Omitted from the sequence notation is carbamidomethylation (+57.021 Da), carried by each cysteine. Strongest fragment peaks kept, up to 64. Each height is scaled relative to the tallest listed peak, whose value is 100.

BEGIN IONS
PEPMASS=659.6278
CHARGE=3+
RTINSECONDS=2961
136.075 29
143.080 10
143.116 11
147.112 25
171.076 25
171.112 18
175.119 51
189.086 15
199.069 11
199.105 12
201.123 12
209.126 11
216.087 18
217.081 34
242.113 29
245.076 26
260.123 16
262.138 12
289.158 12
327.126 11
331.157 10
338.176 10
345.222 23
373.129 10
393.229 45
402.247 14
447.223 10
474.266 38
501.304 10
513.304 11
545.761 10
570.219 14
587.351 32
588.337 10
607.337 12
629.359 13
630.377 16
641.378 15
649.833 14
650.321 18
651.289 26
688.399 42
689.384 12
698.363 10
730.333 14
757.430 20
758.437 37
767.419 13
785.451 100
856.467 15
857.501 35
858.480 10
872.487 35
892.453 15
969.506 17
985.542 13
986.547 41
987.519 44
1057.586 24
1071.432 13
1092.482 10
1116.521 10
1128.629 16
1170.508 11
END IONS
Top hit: DEQGSAADSEDSPTIEAVR - 0.99
Mods: none; Theoretical neutral mass: 1975.8607 Da; Matched intensity: 40%; Bond coverage: 8 of 18; Organism: Mus musculus
Fragment assignments: int(AA) at 143.080, int(AV-CO) at 143.116, int(AV) at 171.112, y_1 at 175.119, a_2 at 217.081, b_2 at 245.076, y_3 at 345.222, y_7++ at 393.229, y_4 at 474.266, b_6-H2O at 570.219, y_5 at 587.351, y_12-NH3++ at 651.289, y_6 at 688.399, y_7 at 785.451, y_8 at 872.487, y_9-H2O at 969.506
Further peaks fit a co-eluting peptide: STAAEVQQVLNR [z=2] - b_2 at 189.086, b_3 at 260.123, y_3 at 402.247, y_6 at 757.430, y_8 at 985.542

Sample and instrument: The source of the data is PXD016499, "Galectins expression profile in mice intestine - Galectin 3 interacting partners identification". The origin of the sample is Mus musculus. Proteins were subjected to digestion with trypsin. Method used for fragmentation: HCD.